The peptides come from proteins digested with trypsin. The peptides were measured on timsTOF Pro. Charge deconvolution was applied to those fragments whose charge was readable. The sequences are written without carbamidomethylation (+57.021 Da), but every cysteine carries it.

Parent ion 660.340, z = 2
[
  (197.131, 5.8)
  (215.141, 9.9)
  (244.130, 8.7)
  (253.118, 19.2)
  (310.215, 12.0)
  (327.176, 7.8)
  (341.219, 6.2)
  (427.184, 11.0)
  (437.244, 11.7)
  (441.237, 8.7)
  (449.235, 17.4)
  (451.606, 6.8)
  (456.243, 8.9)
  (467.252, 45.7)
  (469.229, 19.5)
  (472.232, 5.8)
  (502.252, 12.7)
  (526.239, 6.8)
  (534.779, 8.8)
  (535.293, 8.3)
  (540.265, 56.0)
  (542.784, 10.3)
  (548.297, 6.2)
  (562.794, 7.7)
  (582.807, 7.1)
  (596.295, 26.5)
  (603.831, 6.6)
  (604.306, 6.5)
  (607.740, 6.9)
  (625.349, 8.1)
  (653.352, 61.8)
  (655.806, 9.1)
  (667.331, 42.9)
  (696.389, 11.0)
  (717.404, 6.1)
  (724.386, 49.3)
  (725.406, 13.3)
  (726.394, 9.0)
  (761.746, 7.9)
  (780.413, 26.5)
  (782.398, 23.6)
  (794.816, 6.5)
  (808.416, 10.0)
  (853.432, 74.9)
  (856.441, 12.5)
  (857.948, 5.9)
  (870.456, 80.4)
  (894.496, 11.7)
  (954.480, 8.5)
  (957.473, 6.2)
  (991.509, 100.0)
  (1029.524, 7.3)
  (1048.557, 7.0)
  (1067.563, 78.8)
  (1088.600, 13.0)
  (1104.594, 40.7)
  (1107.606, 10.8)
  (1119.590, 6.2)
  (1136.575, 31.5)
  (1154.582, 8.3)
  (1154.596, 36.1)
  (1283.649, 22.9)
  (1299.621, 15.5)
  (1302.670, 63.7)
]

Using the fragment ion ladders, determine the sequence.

The precursor appears at m/z 660.340 with charge 2+; its neutral mass is 1318.665 Da.

Reading the y ions from the C-terminus, with water plus a proton (19.018) as the start:
y2 253.118: +234.100 = a gap, perhaps A + Y, or F + S, or H + P
y? 467.252: +214.134 = a gap, perhaps L/I + T
y? 596.295: +129.043 = E
y? 667.331: +71.036 = A
y? 780.413: +113.082 = L/I
From: last y ion; to: whole peptide (MH+); difference: 539.26 = a stretch that the mass alone does not identify

The b series goes from the N-terminus, and its starting value is a proton (1.007):
b? 427.184: +426.177 = a stretch that the mass alone does not identify
b? 540.265: +113.081 = L/I
b? 653.352: +113.087 = L/I
b? 724.386: +71.034 = A
b? 853.432: +129.046 = E
b? 1067.563: +214.131 = a gap, perhaps L/I + T
b? 1154.596: +87.033 = S
What remains between the final b ion and the whole peptide (MH+, less water)? 147.07 = F

The steps fix <gap 426.177>LLAE<gap 214.131>SF, where a mass stands for residues that they leave open. Any L could be I.

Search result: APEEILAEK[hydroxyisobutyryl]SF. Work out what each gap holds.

APEE accounts for the 426.177 gap (calc. 426.175).
K[hydroxyisobutyryl] accounts for the 214.131 gap (calc. 214.132).
Whole peptide: calculated 1318.666 Da, measured 1318.665.

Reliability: fairly confident
Identified fragments:
253.118 y2
427.184 b4
449.235 y3-H2O
467.252 y3
469.229 internal PEEI
502.252 internal AEK[hydroxyisobutyryl]S
540.265 b5
596.295 y4
653.352 b6
667.331 y5
696.389 a7
724.386 b7
780.413 y6
853.432 b8
1067.563 b9
1136.575 b10-H2O
1154.596 b10